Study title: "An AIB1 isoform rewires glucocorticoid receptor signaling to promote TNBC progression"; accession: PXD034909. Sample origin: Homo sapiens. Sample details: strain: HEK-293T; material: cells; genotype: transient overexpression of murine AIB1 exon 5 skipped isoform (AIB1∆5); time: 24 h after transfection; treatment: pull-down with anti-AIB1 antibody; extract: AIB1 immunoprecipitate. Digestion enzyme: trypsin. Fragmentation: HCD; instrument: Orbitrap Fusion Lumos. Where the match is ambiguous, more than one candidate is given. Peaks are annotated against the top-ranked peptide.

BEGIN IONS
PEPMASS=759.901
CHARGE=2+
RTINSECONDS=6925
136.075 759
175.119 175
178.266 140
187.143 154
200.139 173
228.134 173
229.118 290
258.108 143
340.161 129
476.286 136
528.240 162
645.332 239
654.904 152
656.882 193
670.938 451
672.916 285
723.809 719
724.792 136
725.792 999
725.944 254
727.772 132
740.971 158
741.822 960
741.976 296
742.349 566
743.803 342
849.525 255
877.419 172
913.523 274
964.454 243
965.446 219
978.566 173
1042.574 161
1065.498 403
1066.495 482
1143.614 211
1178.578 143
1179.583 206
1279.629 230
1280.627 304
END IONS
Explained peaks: y7 = 913.52 | y8 = 1042.57 | y9 = 1143.61 | b2 = 229.12 | y4-CH4SO = 476.29 | y7-CH4SO = 849.53 | y8-CH4SO = 978.57
Suggested sequence: IDFTEFLLM[+15.9949]VFK
Match confidence: fairly confident
PTMs: oxidation on M9
Calculated mass: 1517.7840 Da
Intensity explained: 13%
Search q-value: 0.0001
Precursor neutral mass: 1517.787 Da
Stretches of unproven order: I1-D2, F6-K12
Probable second peptide in the scan: TPQNSADC[+57.0215]TYNLSSTLTLTSTQYNSHK (4+, m/z 758.85): b5 = 528.24 | y7 = 877.42 | y8 = 964.45 | y9 = 1065.50 | y10 = 1178.58 | y11 = 1279.63